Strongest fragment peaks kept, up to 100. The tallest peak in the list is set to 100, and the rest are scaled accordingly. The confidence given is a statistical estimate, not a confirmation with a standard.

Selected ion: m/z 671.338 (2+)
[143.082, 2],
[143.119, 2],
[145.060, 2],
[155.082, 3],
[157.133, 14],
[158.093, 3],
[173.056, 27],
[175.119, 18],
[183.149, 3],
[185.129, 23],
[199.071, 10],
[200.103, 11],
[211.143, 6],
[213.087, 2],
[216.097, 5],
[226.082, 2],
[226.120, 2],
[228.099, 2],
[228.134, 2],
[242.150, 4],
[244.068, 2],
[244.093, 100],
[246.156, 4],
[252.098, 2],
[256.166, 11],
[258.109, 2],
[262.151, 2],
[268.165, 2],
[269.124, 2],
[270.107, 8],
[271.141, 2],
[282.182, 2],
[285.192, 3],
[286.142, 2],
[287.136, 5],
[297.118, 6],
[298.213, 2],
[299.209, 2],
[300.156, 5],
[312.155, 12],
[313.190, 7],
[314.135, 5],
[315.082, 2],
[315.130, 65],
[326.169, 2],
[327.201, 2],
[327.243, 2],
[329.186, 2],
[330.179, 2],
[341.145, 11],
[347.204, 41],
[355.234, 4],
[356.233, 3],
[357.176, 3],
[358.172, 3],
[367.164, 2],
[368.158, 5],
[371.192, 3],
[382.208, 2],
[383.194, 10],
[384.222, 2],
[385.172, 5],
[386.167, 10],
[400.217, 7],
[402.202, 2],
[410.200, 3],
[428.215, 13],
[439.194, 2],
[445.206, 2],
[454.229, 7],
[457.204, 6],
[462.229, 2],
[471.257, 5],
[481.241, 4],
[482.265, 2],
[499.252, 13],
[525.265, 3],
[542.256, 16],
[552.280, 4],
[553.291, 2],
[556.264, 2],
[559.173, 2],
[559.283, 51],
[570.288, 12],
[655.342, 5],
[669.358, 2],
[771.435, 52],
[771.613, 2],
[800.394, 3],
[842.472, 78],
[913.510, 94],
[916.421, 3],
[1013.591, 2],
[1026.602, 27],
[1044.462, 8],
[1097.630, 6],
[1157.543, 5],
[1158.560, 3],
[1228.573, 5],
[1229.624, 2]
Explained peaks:
* 175.12 = y1
* 262.15 = y2
* 800.39 = y6
* 1044.46 = y8
* 1157.54 = y9
* 1228.57 = y10
* 185.13 = b2
* 298.21 = b3
* 158.09 = y1-NH3
* 157.13 = a2
Best hit: IALEDEYFVSR 0.90
Calculated monoisotopic mass: 1340.6612 Da | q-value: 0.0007 | Taxon: Cupriavidus metallidurans | Precursor neutral mass: 1340.661 Da | Residues the ladder does not order: E4-D5, E6-V9
Likely also present: DGAALAAVLPDTAR [z=2] - b2 173.06, b3 244.09, y2 246.16, b4 315.13, y3 347.20, b5 428.22, y4 462.23, b6 499.25, y5 559.28, b7 570.29, b8 669.36, y7 771.44, y8 842.47, y9 913.51, y11 1097.63

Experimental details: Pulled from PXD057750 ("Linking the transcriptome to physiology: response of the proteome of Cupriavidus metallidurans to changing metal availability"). Origin (species): Cupriavidus metallidurans CH34. Experimental condition: medium: Tris-buffered mineral salt medium with sodium gluconate. The digesting enzyme was trypsin. Instrument: Orbitrap Exploris 480 (fragmentation by HCD).